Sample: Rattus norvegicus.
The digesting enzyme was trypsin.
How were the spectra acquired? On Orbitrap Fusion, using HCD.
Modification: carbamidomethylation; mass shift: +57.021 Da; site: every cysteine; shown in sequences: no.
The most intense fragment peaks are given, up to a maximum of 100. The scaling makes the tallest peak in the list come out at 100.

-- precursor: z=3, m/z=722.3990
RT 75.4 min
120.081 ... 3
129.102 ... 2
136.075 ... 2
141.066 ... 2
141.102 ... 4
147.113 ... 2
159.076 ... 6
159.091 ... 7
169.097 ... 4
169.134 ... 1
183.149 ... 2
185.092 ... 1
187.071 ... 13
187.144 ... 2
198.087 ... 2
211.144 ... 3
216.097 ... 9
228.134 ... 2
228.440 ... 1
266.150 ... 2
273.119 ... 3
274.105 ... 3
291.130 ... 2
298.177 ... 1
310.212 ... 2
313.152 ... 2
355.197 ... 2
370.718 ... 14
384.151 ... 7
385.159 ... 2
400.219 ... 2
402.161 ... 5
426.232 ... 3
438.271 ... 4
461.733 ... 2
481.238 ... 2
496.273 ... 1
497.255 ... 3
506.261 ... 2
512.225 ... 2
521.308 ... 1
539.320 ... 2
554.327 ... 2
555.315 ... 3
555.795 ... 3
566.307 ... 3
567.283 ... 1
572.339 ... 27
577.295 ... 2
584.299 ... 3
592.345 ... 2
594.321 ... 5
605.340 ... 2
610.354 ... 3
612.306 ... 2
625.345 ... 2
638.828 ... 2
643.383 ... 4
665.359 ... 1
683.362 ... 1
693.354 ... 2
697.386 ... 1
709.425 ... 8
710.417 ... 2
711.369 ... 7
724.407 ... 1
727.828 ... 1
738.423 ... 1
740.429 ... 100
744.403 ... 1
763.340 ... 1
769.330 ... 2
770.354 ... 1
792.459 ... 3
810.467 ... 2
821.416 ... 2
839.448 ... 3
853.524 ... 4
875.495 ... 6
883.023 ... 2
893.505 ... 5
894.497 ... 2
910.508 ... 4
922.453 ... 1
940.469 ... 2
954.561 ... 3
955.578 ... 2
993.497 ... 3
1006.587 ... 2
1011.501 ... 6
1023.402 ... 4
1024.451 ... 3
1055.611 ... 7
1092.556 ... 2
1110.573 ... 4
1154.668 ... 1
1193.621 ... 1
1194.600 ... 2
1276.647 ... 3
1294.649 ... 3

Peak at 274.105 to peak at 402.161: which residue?
The step is 128.056; glutamine (Q) has residue mass 128.059 and matches it.

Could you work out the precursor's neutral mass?
Subtract 1.00728 from the m/z and multiply the result by 3: 2164.175 Da.

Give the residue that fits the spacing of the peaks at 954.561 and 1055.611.
The step is 101.050; threonine (T) has residue mass 101.048 and matches it.

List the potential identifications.
GESQPLVQTAVTTIPAPTNLK (high)

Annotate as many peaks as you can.
129.102 y1-H2O, 141.102 int. PA-CO, 147.113 y1, 159.076 a2, 169.097 int. PA, 183.149 int. PL-CO, 187.071 b2, 198.087 int. SQ-H2O, 211.144 int. PL, 216.097 int. SQ, 228.134 int. VQ, 266.150 int. PAP, 274.105 b3, 310.212 int. PLV, 313.152 int. SQP, 370.718 y7(2+), 384.151 b4-H2O, 400.219 int. VQTA, 402.161 b4, 426.232 int. SQPL, 438.271 int. QPLV, 481.238 int. PAPTN, 539.320 int. PLVQT, 554.327 y5-H2O, 555.315 y5-NH3, 572.339 y5, 584.299 a6, 594.321 int. PAPTNL, 610.354 int. PLVQTA, 612.306 b6, 643.383 y6, 693.354 b7-H2O, 711.369 b7, 740.429 y7, 821.416 b8-H2O, 853.524 y8, 922.453 b9-H2O, 940.469 b9, 954.561 y9, 993.497 b10-H2O, 1011.501 b10, 1055.611 y10, 1092.556 b11-H2O, 1110.573 b11, 1154.668 y11, 1193.621 b12-H2O, 1194.600 b12-NH3, 1294.649 b13-H2O